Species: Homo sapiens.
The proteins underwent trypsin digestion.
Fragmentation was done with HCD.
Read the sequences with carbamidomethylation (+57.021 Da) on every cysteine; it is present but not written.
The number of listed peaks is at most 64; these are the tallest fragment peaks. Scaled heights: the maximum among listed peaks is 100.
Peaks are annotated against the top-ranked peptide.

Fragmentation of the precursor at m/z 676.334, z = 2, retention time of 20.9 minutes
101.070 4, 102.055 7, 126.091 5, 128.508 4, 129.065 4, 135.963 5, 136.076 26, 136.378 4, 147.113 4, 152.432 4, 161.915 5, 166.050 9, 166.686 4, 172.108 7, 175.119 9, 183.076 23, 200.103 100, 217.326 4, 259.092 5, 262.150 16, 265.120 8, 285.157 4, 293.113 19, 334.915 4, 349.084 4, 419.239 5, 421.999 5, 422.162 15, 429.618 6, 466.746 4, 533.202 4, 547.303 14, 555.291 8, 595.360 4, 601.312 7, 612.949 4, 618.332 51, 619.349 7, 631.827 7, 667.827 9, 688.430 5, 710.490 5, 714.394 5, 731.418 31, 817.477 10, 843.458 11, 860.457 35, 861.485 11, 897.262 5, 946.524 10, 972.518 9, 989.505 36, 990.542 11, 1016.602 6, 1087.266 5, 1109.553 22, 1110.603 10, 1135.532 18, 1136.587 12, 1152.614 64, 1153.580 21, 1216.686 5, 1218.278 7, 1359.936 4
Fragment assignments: 175.119 (y(1)), 262.150 (y(2)), 618.332 (y(5)), 731.418 (y(6)), 860.457 (y(7)), 989.505 (y(8)), 200.103 (b(2)), 601.312 (y(5)-NH3), 714.394 (y(6)-NH3), 1135.532 (y(9)-NH3), 183.076 (b(2)-NH3), 172.108 (a(2)), 667.827 (precursor-NH3++), 259.092 (int. EE), 265.120 (int. YE-CO), 293.113 (int. YE), 101.070 (immonium Q), 102.055 (immonium E), 136.076 (immonium Y)
Hits: {"AQYEEIAQ(deam)RSR": "90%", "AQYEEIAQR(cit)SR": "10%"}
The site of the modification is ambiguous.
Modified residues: deamidation on Q8
Theoretical neutral mass: 1350.6528 Da
Bond coverage: 7 of 10
Precursor neutral mass: 1350.653 Da
Order taken from the database: A1-Q2, A7-R9